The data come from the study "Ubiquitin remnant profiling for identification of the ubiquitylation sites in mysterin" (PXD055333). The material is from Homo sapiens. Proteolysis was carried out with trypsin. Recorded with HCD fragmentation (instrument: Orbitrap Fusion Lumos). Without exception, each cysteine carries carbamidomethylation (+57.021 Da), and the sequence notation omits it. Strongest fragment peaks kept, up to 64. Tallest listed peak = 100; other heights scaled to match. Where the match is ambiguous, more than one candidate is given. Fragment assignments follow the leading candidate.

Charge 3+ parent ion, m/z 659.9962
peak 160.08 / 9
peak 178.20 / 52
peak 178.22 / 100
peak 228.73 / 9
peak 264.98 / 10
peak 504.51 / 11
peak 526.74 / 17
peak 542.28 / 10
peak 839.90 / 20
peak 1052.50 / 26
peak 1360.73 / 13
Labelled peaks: 1052.50 = y8 | 526.74 = y8(2+) | 839.90 = y14(2+)
Putative peptide: GK(+114.04)DELGVLPCQHAFHR
Match probability: 0.60
Observed mass: 1976.967 Da